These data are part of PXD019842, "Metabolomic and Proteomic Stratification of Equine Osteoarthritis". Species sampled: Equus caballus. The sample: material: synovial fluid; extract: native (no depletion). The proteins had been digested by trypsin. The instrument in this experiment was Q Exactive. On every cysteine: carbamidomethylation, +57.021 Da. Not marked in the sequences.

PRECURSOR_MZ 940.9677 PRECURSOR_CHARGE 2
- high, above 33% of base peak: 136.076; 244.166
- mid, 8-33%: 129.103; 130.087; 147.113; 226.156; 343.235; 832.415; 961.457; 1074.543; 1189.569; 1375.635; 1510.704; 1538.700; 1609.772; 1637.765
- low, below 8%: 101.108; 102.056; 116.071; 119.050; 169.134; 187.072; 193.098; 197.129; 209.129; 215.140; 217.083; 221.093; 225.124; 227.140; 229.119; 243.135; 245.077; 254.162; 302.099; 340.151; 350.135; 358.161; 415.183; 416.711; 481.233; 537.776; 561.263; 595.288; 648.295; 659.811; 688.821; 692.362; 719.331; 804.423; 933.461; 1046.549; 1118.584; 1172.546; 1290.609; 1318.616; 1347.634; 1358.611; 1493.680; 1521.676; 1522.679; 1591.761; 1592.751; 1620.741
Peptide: RPCFSALELDEGYVPK
Confidence in the match: confident, 99%
Calculated mass: 1879.9138 Da; Matched intensity: 95%; Backbone bonds with an ion: 13 of 15; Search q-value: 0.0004; Protein: Albumin (ALB, P35747); Species: Equus caballus; Precursor neutral mass: 1879.921 Da
Labelled peaks: 101.108 [imm. K], 102.056 [imm. E], 129.103 [y1-H2O+], 130.087 [y1-NH3+], 136.076 [imm. Y], 147.113 [y1+], 169.134 [internal VP-CO], 187.072 [internal EG], 193.098 [internal GY-CO], 197.129 [internal VP], 215.140 [internal LE-CO], 217.083 [internal DE-CO], 221.093 [internal GY], 225.124 [internal LE-H2O], 226.156 [y2-H2O+], 227.140 [y2-NH3+], 229.119 [internal LD], 243.135 [internal LE], 244.166 [y2+], 245.077 [internal DE], 254.162 [b2+], 302.099 [internal DEG], 340.151 [internal ELD-H2O], 343.235 [y3+], 350.135 [internal EGY], 358.161 [internal ELD], 415.183 [internal LDEG], 481.233 [b8++], 537.776 [b9++], 561.263 [b4+], 595.288 [b10++], 648.295 [b5+], 659.811 [b11++], 692.362 [y6+], 719.331 [b6+], 804.423 [a7+], 832.415 [b7+], 933.461 [a8+], 961.457 [b8+], 1046.549 [a9+], 1074.543 [b9+], 1172.546 [b10-NH3+], 1189.569 [b10+], 1318.616 [b11+], 1347.634 [a12+], 1358.611 [b12-NH3+], 1375.635 [b12+], 1510.704 [a13+], 1521.676 [b13-NH3+], 1522.679 [b13-NH3+ iso1], 1538.700 [b13+], 1609.772 [y14-H2O+], 1620.741 [b14-NH3+], 1637.765 [b14+]